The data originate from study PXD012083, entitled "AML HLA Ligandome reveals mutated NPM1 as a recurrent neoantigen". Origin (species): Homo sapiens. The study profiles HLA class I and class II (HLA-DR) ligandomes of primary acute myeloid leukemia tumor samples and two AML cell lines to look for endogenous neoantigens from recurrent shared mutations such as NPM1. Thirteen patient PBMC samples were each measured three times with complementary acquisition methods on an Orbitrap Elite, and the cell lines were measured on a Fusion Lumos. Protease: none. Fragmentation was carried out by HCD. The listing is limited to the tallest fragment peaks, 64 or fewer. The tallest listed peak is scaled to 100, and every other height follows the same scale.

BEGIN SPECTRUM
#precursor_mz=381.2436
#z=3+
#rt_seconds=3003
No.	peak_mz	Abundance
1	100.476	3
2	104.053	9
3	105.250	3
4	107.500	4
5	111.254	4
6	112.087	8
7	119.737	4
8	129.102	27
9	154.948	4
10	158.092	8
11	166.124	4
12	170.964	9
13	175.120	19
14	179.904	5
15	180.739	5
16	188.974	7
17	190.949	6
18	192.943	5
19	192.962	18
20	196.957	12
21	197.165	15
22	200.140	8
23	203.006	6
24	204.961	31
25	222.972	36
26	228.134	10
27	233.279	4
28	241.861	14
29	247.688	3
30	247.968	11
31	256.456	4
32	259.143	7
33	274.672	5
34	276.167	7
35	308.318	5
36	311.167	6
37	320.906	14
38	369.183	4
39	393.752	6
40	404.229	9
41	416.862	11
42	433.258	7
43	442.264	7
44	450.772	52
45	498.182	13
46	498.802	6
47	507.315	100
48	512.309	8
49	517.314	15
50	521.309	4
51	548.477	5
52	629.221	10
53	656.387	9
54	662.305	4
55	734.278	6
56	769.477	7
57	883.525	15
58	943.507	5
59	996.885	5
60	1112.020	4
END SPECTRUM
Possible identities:
- KINLRIQTR | almost certain
Calculated mass: 1140.7091 Da; Matched intensity: 45%; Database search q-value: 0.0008; Precursor neutral mass: 1140.709 Da; Residues whose order the peaks leave open: L4-R5
Marked peaks: 112.087 (R-NH3 immonium) | 158.092 (y1-NH3) | 175.120 (y1) | 200.140 (int. IN-CO) | 228.134 (int. IN) | 259.143 (y2-NH3) | 276.167 (y2) | 393.752 (y6 2+) | 404.229 (y3) | 442.264 (y7-NH3 2+) | 450.772 (y7 2+) | 498.802 (y8-NH3 2+) | 507.315 (y8 2+) | 517.314 (y4) | 656.387 (y5-NH3) | 769.477 (y6-NH3) | 883.525 (y7-NH3)